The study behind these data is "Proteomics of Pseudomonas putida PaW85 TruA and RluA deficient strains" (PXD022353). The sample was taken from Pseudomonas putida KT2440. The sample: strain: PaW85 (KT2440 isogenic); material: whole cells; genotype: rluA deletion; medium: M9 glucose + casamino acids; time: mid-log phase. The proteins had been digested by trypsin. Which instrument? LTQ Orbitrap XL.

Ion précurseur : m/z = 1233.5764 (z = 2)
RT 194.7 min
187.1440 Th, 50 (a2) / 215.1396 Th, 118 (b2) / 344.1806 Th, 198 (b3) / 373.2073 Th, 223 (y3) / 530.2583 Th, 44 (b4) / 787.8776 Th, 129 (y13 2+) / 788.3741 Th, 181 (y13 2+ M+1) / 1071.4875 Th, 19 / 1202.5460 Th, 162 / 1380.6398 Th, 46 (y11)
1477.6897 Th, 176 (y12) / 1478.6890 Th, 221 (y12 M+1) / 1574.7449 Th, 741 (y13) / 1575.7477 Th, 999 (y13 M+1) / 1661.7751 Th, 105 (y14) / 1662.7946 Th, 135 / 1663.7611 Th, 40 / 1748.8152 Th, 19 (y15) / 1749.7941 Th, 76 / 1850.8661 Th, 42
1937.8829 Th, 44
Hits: {"TLEWSTSSPPPFYNFAHMPEK": "60%", "TIEWSTSSPPPFYNFAHMPEK": "25%"}
The I/L forms fit the peaks equally well.
Observed mass: 2465.138 Da